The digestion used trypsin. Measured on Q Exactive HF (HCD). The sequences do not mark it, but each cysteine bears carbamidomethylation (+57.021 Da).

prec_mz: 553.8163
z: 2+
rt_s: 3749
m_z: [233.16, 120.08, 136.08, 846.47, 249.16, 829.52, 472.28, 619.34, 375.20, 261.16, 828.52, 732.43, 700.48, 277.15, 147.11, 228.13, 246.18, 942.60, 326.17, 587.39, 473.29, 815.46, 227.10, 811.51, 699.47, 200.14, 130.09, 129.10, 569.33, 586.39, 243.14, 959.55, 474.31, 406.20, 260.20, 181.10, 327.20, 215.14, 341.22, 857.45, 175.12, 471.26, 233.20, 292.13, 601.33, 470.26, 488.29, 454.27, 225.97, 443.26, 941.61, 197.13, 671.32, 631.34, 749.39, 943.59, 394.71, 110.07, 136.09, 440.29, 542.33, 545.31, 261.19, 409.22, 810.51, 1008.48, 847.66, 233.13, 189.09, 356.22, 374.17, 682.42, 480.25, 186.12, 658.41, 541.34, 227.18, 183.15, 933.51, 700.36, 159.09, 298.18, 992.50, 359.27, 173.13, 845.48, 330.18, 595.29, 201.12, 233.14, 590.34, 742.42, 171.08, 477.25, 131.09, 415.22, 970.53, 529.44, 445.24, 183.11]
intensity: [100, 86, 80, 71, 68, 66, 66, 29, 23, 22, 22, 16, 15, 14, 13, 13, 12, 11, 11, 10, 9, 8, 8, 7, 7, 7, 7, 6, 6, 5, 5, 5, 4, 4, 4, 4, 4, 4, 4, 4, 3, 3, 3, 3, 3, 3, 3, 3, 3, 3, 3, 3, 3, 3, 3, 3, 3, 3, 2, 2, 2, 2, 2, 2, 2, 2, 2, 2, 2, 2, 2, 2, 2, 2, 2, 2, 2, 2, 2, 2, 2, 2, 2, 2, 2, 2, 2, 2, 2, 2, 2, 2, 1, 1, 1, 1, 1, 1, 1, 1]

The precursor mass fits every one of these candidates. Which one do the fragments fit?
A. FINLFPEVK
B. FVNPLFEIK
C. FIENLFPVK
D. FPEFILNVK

(A)

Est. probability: 0.99
Fragment annotation: y1 at 147.11, y2 at 246.18, y4 at 472.28, y5 at 619.34, y6 at 732.43, y7 at 846.47, y8 at 959.55, b2 at 261.16, b3 at 375.20, b4 at 488.29, y1-H2O at 129.10, y1-NH3 at 130.09, y4-H2O at 454.27, y7-NH3++ at 415.22, b4-NH3 at 471.26, a2 at 233.16, parent-NH3++ at 545.31, int IN-CO at 200.14, int PE at 227.10, int IN at 228.13, int PEV at 326.17, int INL at 341.22, int FPE at 374.17, imm(F) at 120.08, y1-NH3 iso1 at 131.09
Probably mixed in: YIELLNVIK (2+), giving y2 at 260.20, b2 at 277.15, y3 at 359.27, b3 at 406.20, y5 at 586.39, y7 at 828.52